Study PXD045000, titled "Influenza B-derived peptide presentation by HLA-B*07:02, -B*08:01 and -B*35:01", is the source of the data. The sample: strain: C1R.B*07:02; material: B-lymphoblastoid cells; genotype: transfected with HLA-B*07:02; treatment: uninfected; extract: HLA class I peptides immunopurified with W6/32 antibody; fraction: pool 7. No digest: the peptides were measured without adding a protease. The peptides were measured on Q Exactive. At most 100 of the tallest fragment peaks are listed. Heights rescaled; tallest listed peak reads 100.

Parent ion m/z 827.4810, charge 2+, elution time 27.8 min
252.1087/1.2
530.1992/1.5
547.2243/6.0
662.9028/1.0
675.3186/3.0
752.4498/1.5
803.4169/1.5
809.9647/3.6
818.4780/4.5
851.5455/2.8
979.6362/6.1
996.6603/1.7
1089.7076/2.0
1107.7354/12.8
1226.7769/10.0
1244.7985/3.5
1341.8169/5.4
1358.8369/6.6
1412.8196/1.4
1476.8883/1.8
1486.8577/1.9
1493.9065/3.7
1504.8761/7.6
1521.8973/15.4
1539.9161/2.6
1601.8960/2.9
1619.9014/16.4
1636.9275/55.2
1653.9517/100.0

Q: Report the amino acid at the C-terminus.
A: It is asparagine (N).

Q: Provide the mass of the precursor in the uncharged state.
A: 1652.947 Da, from (m/z − 1.00728) × 2.

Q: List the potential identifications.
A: QLNLRLLKKHNYN
Certainty: confident, 99%
Lower-ranked matches: n/a

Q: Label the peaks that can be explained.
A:
y4-NH3: 530.1992
y4: 547.2243
y5: 675.3186
b12-H2O 2+: 752.4498
y6: 803.4169
prec-H2O 2+: 818.4780
b7: 851.5455
b8: 979.6362
b9: 1107.7354
b10-H2O: 1226.7769
b10: 1244.7985
b11-NH3: 1341.8169
b11: 1358.8369
y11: 1412.8196
a12: 1493.9065
b12-NH3: 1504.8761
b12: 1521.8973
prec: 1653.9517

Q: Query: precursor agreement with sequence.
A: theoretical_mz=827.4810; error=0.0 ppm.

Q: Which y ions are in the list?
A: y4, y5, y6 and y11.